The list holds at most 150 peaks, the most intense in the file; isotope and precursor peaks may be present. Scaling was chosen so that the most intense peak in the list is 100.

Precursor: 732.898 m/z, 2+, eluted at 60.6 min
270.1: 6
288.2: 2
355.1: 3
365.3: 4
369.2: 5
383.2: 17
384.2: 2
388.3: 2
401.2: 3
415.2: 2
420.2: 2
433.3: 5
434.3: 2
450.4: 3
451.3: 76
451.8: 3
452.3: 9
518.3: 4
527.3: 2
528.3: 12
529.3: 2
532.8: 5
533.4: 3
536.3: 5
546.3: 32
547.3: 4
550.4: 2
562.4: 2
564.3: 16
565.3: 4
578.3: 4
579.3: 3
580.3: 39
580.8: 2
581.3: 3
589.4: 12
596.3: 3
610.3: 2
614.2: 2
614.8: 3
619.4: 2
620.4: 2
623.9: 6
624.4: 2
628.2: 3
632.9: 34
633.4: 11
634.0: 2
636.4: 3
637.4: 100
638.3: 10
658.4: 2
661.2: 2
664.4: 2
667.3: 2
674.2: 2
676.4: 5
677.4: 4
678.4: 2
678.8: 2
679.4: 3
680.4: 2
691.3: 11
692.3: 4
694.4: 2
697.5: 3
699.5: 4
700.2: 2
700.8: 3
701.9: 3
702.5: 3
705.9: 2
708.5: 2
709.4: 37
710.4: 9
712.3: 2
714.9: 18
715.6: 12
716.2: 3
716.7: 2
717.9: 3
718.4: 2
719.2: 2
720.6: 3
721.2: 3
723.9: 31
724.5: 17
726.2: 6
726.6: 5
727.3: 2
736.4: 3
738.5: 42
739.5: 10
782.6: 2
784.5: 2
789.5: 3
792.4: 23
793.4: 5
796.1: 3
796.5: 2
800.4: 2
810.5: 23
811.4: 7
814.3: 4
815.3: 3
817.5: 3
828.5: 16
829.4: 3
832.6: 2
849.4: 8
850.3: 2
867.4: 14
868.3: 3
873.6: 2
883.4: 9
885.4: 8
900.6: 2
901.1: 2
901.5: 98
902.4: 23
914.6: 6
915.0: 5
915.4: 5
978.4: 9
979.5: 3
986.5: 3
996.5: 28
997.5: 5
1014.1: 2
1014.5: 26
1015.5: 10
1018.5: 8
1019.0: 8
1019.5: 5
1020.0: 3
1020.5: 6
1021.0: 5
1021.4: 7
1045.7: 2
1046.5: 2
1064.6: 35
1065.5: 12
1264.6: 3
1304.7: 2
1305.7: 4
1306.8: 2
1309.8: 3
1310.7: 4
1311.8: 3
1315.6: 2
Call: SISLYYTGEK(+304.21) (high)
PTMs: a TMTpro tag on K10
Monoisotopic mass: 1463.7833 Da
Bond coverage: 8 of 9
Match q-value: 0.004
From protein: Nucleolin (NCL, P19338)
Precursor neutral mass: 1463.781 Da
Assigned peaks:
637.4 y3
901.5 y5
451.3 y1
738.5 y4
580.3 y2
709.4 b6-H2O
1064.6 y6
632.9 y8^2
546.3 b5-H2O
723.9 prec-H2O^2
996.5 b9-H2O
1014.5 b9
902.4 y5 M+1
810.5 b7-H2O
383.2 b4-H2O
828.5 b7
564.3 b5
867.4 b8-H2O
1065.5 y6 M+1
589.4 y7^2
638.3 y3 M+1
739.5 y4 M+1
1015.5 b9 M+1
710.4 b6-H2O M+1
883.4 y5-H2O
885.4 b8
811.4 b7-H2O M+1
270.1 b3-H2O
433.3 y1-H2O
997.5 b9-H2O M+1
547.3 b5-H2O M+1
565.3 b5 M+1
829.4 b7 M+1
868.3 b8-H2O M+1
1264.6 y8
401.2 b4
288.2 b3
384.2 b4-H2O M+1

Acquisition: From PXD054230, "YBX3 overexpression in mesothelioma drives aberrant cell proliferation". Sample from Homo sapiens. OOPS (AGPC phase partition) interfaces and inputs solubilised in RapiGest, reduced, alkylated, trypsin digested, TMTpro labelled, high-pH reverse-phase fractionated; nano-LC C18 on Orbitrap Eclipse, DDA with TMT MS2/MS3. The sample: material: cultured cells; mixed conditions: mesothelioma patient-derived cell lines 7T, 8T, 13T and healthy primary control cells. The digest was prepared with trypsin. MS/MS fragmentation: CID. Fragment tolerance: 0.5 m/z.